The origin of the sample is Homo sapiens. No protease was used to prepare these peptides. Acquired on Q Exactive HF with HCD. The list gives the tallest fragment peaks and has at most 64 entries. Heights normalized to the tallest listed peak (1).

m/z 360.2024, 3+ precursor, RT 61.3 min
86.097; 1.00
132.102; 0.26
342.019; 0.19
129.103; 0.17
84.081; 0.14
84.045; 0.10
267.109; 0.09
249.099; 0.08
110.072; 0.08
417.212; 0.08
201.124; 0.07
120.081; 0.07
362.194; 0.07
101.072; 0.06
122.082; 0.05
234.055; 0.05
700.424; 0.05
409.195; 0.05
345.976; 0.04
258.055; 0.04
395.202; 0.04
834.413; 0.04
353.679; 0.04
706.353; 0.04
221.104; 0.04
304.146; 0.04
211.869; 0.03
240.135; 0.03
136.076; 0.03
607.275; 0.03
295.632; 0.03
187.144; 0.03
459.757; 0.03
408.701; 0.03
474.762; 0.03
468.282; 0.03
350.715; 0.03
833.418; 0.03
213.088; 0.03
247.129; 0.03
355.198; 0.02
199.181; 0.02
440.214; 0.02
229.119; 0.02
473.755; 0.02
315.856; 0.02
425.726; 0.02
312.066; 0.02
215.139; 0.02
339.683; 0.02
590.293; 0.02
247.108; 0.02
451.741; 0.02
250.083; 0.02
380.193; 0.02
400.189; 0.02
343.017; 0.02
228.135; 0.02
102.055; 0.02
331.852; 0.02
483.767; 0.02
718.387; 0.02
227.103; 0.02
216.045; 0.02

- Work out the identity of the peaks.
  y1 = 132.10, b3 = 395.20, b5(2+) = 304.15, b6 = 706.35, b6(2+) = 353.68, b7 = 834.41, b2-H2O = 240.14, b5-NH3(2+) = 295.63, b7-H2O(2+) = 408.70, b7-NH3(2+) = 409.20, PD internal = 213.09, VQ internal = 228.14, EH-H2O internal = 249.10, EH internal = 267.11, PDVQ internal = 440.21, Imm-E-H2O = 84.05, Imm-K-NH3 = 84.08, Imm-L/I = 86.10, Imm-Q = 101.07, Imm-E = 102.06, Imm-H = 110.07

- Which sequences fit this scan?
  KEHPDVQLL
How sure: very strong